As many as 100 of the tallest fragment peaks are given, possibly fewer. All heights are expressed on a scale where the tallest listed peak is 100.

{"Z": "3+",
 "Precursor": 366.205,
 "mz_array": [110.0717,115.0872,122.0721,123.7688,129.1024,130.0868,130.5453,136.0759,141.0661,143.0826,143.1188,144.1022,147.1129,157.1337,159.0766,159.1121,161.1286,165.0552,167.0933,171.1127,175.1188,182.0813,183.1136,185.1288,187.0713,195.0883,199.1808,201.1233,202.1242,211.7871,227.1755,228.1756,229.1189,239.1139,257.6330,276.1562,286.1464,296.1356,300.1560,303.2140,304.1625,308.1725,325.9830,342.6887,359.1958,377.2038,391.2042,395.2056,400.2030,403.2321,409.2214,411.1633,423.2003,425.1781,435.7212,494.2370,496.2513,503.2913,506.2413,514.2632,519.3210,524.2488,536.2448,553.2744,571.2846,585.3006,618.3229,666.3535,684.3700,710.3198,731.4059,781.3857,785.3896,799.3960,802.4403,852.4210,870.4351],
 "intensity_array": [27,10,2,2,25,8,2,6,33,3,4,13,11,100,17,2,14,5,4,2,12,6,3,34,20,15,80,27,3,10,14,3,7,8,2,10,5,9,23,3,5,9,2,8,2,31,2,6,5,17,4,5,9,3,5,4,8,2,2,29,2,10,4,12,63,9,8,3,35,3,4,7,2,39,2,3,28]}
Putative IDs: no confident match
Neutral mass: 1095.593 Da

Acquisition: Sampled organism(s): Bacillus subtilis subsp. subtilis str. 168. The sample: strain: 168. Digestion was done with trypsin. Acquisition instrument: Q Exactive.